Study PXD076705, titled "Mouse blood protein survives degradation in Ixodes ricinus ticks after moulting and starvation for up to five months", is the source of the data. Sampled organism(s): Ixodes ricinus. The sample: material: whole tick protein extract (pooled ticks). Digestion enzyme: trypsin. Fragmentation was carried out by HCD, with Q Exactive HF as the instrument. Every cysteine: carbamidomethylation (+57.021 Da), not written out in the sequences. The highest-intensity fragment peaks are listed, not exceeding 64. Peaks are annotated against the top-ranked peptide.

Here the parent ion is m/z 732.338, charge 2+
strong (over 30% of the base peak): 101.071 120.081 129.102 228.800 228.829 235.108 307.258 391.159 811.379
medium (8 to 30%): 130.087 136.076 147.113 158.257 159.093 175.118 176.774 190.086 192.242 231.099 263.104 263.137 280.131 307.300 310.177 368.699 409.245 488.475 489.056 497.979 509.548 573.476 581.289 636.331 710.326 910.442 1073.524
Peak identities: [(147.11, "y1 +K"), (310.18, "y2 +Y"), (409.25, "y3 +V"), (581.29, "y5 +GD"), (710.33, "y6 +E"), (811.38, "y7 +T"), (910.44, "y8 +V"), (1073.52, "y9 +Y"), (263.10, "b2 +DF"), (391.16, "b3 +Q"), (129.10, "y1-H2O"), (130.09, "y1-NH3"), (235.11, "a2"), (263.14, "YV internal"), (101.07, "imm Q"), (120.08, "imm F"), (136.08, "imm Y")]
Shortlist: {"DFQYVTEGDVYK": 0.99}
Elemental formula: C67H94N14O23
Share of listed intensity explained: 56%
Backbone bonds with an ion: 9 of 11
Precursor neutral mass: 1462.661 Da